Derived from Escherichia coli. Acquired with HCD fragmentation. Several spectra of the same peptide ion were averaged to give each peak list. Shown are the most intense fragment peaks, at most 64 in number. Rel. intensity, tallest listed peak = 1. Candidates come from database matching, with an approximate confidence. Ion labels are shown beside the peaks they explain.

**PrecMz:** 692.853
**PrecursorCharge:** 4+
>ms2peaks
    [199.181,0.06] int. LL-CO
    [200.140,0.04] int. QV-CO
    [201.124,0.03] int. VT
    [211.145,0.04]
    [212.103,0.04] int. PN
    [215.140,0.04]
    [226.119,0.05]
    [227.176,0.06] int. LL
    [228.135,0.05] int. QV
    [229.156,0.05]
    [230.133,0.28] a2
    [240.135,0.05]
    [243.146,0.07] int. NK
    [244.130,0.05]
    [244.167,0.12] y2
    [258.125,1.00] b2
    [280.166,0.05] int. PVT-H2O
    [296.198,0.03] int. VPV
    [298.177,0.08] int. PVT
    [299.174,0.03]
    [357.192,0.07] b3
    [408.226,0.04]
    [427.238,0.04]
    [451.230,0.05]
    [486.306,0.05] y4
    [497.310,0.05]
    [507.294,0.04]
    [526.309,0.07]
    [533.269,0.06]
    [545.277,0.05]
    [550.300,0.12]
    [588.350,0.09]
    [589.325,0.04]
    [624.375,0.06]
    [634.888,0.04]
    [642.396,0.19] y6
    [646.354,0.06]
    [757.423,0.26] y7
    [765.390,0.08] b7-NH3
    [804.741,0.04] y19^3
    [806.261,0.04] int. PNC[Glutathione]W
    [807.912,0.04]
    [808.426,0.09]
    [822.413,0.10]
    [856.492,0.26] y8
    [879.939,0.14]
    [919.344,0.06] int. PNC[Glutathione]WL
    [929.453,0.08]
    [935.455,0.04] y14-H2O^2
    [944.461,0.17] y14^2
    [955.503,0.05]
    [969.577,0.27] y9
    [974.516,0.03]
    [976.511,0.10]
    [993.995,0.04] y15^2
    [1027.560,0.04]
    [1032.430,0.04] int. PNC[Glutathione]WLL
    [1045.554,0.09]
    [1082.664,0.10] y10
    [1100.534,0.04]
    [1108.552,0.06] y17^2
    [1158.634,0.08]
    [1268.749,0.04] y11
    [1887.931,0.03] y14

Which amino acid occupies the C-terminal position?
Lysine, K.

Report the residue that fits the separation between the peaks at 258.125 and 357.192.
The distance between the peaks is 99.067, which fits the residue mass of valine (V), 99.068.

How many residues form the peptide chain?
The peptide has 22 residues.

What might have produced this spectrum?
- AWVPVTQVPNC[Glutathione]WLLVDGVNKPK	0.99

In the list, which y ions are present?
y2, y4, y6, y7, y8, y9, y10, y11, y14, y15, y17 and y19.

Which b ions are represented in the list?
b2 and b3.

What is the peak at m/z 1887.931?
Ion y14 is the peak at m/z 1887.931: the last 14 residues (PNCWLLVDGVNKPK), charge 1+.